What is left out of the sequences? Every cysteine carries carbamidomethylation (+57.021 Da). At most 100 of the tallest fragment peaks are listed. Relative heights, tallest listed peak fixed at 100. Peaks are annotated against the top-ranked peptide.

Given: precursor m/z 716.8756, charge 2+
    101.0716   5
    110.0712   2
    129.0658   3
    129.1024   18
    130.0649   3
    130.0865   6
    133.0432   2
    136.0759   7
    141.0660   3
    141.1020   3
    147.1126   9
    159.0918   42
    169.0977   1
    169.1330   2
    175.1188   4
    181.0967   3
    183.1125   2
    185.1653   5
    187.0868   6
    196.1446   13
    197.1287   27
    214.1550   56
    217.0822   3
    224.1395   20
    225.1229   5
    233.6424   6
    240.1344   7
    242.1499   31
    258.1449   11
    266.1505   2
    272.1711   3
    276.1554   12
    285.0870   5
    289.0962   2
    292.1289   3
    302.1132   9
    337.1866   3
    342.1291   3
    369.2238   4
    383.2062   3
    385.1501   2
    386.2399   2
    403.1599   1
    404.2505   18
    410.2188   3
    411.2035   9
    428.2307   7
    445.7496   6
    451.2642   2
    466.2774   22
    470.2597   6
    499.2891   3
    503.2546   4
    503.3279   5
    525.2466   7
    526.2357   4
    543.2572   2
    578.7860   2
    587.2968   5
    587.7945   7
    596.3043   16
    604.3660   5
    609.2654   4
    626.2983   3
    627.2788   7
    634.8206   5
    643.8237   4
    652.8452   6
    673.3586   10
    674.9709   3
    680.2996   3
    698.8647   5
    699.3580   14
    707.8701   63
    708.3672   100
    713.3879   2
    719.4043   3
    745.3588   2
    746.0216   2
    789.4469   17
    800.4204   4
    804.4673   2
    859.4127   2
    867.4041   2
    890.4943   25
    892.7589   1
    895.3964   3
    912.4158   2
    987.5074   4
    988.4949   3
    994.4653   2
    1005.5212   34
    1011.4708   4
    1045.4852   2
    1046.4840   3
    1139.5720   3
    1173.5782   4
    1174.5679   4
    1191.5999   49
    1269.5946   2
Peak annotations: 147.1126 y1 +K | 276.1554 y2 +E | 404.2505 y3 +K | 604.3660 y5 +TV | 789.4469 y7 +AN | 890.4943 y8 +T | 445.7496 y8++ | 1005.5212 y9 +D | 1191.5999 y10 +W | 596.3043 y10++ | 652.8452 y11++ +L | 242.1499 b2 +QL | 428.2307 b3 +W | 543.2572 b4 +D | 643.8237 b11++ | 129.1024 y1-H2O | 130.0865 y1-NH3 | 258.1449 y2-H2O | 386.2399 y3-H2O | 987.5074 y9-H2O | 988.4949 y9-NH3 | 1174.5679 y10-NH3 | 587.2968 y10-H2O++ | 587.7945 y10-NH3++ | 224.1395 b2-H2O | 225.1229 b2-NH3 | 410.2188 b3-H2O | 411.2035 b3-NH3 | 525.2466 b4-H2O | 626.2983 b5-H2O | 627.2788 b5-NH3 | 912.4158 b8-H2O | 634.8206 b11-H2O++ | 101.0716 a1 | 214.1550 a2 | 707.8701 precursor-H2O++ | 708.3672 precursor-NH3++ | 217.0822 int DT | 302.1132 int WD | 385.1501 int WDT-H2O | 403.1599 int WDT | 159.0918 imm(W)
Suggested sequence: QLWDTANTVKEK - firm
Theoretical neutral mass: 1431.7358 Da
Precursor mass error: +0.6 ppm
Explained intensity: 71%
Taxon: Homo sapiens

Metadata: Material from Homo sapiens was analysed. Recorded for this sample: strain: HEK293T; medium: DMEM with 10% fetal calf serum and 2 mM glutamine; method: Q Exactive, HCD, label-free. Digest: trypsin. Note that fragmentation was by HCD.